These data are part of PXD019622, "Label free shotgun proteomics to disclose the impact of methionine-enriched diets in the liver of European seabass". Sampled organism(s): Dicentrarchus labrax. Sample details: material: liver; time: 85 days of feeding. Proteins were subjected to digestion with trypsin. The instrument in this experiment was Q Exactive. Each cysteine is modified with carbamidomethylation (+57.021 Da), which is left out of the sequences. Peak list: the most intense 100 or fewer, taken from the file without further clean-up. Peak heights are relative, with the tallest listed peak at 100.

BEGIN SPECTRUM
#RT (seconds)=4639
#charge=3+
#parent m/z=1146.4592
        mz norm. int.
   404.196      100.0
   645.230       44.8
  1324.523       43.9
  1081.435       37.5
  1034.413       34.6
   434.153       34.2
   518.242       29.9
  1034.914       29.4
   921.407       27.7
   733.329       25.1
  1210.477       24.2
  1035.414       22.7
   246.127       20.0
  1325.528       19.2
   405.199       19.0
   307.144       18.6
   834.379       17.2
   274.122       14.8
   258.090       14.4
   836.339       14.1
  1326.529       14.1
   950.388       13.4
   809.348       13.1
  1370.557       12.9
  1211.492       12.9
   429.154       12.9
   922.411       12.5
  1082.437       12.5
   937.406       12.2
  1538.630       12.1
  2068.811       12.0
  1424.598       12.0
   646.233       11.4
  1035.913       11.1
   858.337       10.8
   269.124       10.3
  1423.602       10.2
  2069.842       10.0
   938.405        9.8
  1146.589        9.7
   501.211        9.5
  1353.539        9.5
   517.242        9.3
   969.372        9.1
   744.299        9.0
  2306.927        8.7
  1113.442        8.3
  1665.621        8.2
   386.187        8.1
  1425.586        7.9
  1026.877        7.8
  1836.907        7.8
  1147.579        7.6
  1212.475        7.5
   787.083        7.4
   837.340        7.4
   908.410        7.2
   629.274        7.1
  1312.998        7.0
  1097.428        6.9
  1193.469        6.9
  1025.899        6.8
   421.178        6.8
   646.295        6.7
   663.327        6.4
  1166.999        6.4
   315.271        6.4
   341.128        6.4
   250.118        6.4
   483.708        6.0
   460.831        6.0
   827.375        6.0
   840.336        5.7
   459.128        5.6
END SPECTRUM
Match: CLCPTGFNYEQPGGGCTDVNECSTSQNPCK
Match probability: 0.99
Molecular formula: C137H209N41O53S5 | Precursor mass error: +1.0 ppm | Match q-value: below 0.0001 | Protein match: Fibrillin-1 (fbn1, A0A8P4KN02) | Location: 2670-2699 | Species: Dicentrarchus labrax | Order not fixed by the main ion series: C1-L2, P4-F7, E10-Q11, P12-T17, C29-K30
Identified fragments: y3 at 404.196, y11 at 1324.523, y9 at 1081.435, y19(2+) at 1034.413, b3 at 434.153, y4 at 518.242, y19(2+) iso1 at 1034.914, y8 at 921.407, y6 at 733.329, y10 at 1210.477, y19(2+) iso2 at 1035.414, a2 at 246.127, y11 iso1 at 1325.528, y3 iso1 at 405.199, y2 at 307.144, y7 at 834.379, b2 at 274.122, CP internal at 258.090, b7 at 836.339, y11 iso2 at 1326.529, b8 at 950.388, b11 at 1370.557, PGGGC internal at 429.154, y8 iso1 at 922.411, y9 iso1 at 1082.437, y13 at 1538.630, y12 iso1 at 1424.598, y19(2+) iso3 at 1035.913, PGGG internal at 269.124, y12 at 1423.602, y4-NH3 at 501.211, b11-NH3 at 1353.539, PTGFN internal at 517.242, y21-H2O at 2306.927, b9 at 1113.442, y3-H2O at 386.187, b7 iso1 at 837.340, y5-NH3 at 629.274, y10-NH3 at 1193.469, y19-NH3(2+) at 1025.899, y5 at 646.295